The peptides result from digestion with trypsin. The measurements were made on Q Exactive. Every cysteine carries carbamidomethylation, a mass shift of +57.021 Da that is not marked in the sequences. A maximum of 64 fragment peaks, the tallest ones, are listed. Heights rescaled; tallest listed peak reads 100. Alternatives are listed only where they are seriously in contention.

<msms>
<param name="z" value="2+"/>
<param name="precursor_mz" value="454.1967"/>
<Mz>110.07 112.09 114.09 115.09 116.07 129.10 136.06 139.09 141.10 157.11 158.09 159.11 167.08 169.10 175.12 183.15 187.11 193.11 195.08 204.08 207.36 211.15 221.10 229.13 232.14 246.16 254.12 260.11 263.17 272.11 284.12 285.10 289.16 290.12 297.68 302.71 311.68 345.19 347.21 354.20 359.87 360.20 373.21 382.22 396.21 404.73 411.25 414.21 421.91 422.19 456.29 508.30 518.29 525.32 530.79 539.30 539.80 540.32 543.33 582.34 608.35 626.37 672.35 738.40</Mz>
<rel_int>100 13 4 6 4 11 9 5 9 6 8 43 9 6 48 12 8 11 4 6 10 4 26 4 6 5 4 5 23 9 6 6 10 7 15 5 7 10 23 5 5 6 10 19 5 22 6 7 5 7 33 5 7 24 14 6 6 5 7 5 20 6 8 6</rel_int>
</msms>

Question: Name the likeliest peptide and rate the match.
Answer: HM[Oxidation]S[Phospho]PLAR (prob. 99%)

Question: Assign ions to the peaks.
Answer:
| m/z | ion |
|---|---|
| 175.12 | y1+ |
| 246.16 | y2+ |
| 456.29 | y4+ |
| 285.10 | b2+ |
| 157.11 | y1-H2O+ |
| 158.09 | y1-NH3+ |
| 229.13 | y2-NH3+ |
| 525.32 | y5-H3PO4+ |
| 672.35 | y6-H3PO4+ |
| 221.10 | b2-CH4SO+ |
| 110.07 | H immonium |
| 112.09 | R-NH3 immonium |

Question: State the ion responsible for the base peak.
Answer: Peak m/z 110.07 -> H immonium: the immonium ion of histidine.

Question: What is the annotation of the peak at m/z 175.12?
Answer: Peak m/z 175.12 -> y1+: the last residue (R), charge 1+.